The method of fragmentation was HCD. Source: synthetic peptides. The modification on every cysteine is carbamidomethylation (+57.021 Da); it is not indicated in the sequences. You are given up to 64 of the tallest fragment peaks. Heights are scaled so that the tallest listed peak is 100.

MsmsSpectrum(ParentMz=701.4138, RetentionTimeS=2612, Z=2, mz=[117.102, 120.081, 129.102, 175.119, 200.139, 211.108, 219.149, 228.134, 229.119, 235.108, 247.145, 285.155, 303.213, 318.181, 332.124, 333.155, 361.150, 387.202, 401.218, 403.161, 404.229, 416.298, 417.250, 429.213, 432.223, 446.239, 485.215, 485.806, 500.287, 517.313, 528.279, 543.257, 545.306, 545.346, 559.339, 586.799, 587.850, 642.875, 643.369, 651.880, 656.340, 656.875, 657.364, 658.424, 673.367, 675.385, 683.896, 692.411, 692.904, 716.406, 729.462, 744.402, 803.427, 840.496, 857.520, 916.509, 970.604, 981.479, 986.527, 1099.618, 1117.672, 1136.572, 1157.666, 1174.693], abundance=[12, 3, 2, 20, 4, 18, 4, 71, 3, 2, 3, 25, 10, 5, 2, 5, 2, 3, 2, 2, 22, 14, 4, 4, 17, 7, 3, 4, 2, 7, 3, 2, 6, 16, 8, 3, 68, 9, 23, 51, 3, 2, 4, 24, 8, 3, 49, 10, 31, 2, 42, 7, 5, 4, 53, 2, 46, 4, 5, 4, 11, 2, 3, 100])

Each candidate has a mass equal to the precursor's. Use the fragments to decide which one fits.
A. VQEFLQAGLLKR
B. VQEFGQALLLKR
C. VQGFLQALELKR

Option: C; peptide: VQGFLQALELKR.

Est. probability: 99%
Labelled peaks: 175.119 [y1] | 303.213 [y2] | 416.298 [y3] | 545.346 [y4] | 658.424 [y5] | 729.462 [y6] | 857.520 [y7] | 970.604 [y8] | 485.806 [y8++] | 1117.672 [y9] | 559.339 [y9++] | 1174.693 [y10] | 587.850 [y10++] | 651.880 [y11++] | 228.134 [b2] | 285.155 [b3] | 432.223 [b4] | 545.306 [b5] | 673.367 [b6] | 744.402 [b7] | 986.527 [b9] | 1099.618 [b10] | 840.496 [y7-NH3] | 1157.666 [y10-NH3] | 642.875 [y11-H2O++] | 643.369 [y11-NH3++] | 211.108 [b2-NH3] | 528.279 [b5-NH3] | 656.340 [b6-NH3] | 200.139 [a2] | 404.229 [a4] | 517.313 [a5] | 716.406 [a7] | 692.411 [parent-H2O++] | 692.904 [parent-NH3++] | 318.181 [internal GFL] | 333.155 [internal QGF] | 446.239 [internal QGFL] | 120.081 [immonium F]